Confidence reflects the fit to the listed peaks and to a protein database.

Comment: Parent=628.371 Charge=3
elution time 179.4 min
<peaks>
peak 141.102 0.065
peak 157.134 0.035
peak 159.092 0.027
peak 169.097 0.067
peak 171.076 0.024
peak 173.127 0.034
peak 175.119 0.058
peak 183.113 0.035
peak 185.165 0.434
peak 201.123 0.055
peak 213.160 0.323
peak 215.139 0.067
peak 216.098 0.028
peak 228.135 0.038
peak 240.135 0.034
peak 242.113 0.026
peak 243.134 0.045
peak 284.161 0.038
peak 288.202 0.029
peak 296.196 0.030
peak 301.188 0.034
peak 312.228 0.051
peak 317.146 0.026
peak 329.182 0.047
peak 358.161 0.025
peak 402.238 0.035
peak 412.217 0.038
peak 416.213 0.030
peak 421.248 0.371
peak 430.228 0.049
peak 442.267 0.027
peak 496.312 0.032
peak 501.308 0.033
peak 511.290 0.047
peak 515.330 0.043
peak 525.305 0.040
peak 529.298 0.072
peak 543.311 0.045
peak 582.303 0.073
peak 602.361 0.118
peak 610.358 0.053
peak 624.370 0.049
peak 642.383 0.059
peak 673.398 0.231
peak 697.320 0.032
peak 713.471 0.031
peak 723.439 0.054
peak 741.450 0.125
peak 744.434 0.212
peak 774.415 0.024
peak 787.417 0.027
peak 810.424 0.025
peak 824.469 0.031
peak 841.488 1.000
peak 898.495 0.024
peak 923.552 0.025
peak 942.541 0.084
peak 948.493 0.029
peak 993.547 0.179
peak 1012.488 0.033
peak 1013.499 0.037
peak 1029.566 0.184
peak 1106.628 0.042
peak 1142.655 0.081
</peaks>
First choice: VIVTTGGILSTPAASNLIR
Est. probability: 99%
Not ruled out: -
Mods: none | Elemental formula: C83H147N23O26 | Matched intensity: 73% | Order not fixed by the main ion series: V1-I2, T4-I8, N16-L17
Assignments:
141.102 → internal PA-28
169.097 → internal PA
173.127 → internal VT-28
175.119 → y1
183.113 → internal VT-18
185.165 → a2
201.123 → internal VT
213.160 → b2
216.098 → internal TGG
228.135 → internal NL
240.135 → internal PAA
288.202 → y2
312.228 → b3
317.146 → internal TTGG
329.182 → internal TGGI
421.248 → y8^2
496.312 → b5-18
515.330 → y4
602.361 → y5
610.358 → b7-18
673.398 → y6
723.439 → b8-18
741.450 → b8
744.434 → y7
824.469 → y8-17
841.488 → y8
923.552 → b10-18
942.541 → y9
1029.566 → y10
1142.655 → y11

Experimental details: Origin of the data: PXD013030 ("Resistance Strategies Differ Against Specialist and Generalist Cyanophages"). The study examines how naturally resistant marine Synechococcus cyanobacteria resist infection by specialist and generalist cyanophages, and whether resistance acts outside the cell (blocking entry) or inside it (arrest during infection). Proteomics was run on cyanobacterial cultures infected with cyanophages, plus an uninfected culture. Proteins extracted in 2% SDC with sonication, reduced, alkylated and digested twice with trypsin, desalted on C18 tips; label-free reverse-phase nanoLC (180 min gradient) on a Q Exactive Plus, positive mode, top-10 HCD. Recorded for this sample: organism: Synechococcus; treatment: cyanophage infection. The protease here was trypsin. Acquired with HCD fragmentation.